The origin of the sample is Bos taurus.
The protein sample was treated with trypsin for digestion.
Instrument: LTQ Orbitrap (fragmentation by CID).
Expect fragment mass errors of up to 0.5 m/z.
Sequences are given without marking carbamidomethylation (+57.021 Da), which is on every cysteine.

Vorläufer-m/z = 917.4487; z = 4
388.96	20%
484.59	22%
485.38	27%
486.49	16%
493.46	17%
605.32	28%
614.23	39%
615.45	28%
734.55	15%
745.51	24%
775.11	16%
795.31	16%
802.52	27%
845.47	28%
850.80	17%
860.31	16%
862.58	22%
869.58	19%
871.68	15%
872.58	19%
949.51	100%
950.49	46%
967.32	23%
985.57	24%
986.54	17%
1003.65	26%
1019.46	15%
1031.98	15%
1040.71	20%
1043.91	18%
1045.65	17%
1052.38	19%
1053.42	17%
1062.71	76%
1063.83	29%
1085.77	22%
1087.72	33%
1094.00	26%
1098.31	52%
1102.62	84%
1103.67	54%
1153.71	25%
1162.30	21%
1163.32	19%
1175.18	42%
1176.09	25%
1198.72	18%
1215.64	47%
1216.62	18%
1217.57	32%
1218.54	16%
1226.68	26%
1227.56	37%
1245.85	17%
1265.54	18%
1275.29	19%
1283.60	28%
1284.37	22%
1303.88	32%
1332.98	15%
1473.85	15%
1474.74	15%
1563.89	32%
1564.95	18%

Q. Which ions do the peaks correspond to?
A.
- y8, 949.51
- b10, 1102.62
- y9, 1062.71
- b10 iso1, 1103.67
- b11, 1215.64
- y8 iso1, 950.49
- b5, 614.23
- y13, 1563.89
- y11, 1303.88
- y9 iso1, 1063.83
- y5, 605.32
- y21 2+, 1283.60
- y7-NH3, 845.47
- b4, 485.38
- b7, 802.52
- b9, 1003.65
- y20 2+, 1226.68
- b6, 745.51
- b9-H2O, 985.57
- y16-H2O 2+, 967.32
- y7, 862.58
- y19 2+, 1162.30
- y17 2+, 1040.71
- y13 iso1, 1564.95
- b11 iso1, 1216.62
- b11-NH3, 1198.72
- y9-NH3, 1045.65
- y22 2+, 1332.98
- y6, 734.55
- b13 iso1, 1474.74
- b13, 1473.85

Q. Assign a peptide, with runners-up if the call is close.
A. NRDVEMGNSVIEENEMKKPYQLISQESEIEK
Est. probability: 99%
Alternatives: none found

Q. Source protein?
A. Excitatory amino acid transporter 1 (SLC1A3, P46411), residues 504 to 534.

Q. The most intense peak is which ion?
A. Peak m/z 949.51 -> y8: the last 8 residues (SQESEIEK), charge 1+.